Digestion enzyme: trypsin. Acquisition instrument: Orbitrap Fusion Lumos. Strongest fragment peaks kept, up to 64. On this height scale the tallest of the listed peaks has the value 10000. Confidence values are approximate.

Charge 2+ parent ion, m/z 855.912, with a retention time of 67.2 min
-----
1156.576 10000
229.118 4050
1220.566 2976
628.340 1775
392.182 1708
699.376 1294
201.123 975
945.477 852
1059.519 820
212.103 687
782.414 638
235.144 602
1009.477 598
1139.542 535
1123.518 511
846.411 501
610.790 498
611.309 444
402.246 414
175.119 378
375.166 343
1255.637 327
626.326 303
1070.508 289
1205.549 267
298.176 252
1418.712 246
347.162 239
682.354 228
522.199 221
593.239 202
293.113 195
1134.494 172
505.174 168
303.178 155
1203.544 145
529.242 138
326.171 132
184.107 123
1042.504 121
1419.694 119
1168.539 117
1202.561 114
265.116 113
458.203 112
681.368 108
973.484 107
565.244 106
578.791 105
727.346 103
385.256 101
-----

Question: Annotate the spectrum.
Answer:
175.119	y1
303.178	y2
402.246	y3
628.340	y5
699.376	y6
846.411	y7
1009.477	y8
1123.518	y9
1220.566	y10
610.790	y10++
229.118	b2
392.182	b3
611.309	y5-NH3
681.368	y6-H2O
682.354	y6-NH3
782.414	y7-CH4SO
945.477	y8-CH4SO
1059.519	y9-CH4SO
1156.576	y10-CH4SO
1202.561	y10-H2O
1203.544	y10-NH3
578.791	y10-CH4SO++
1255.637	y11-CH4SO
1418.712	y12-CH4SO
201.123	a2
184.107	internal PN-CO
212.103	internal PN
265.116	internal EY-CO
293.113	internal EY
326.171	internal PEV
375.166	internal PNY
522.199	internal PNYM[Oxidation]
593.239	internal PNYM[Oxidation]A

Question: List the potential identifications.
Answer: VEYVPNYM[Oxidation]APEVQR (99%)

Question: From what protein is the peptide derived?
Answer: Uncharacterized protein (g.15095, A0A1B6FW22, Cuerna arida), residues 88 to 101.

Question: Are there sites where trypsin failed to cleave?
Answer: No site was missed.

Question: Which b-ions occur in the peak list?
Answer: b2 and b3.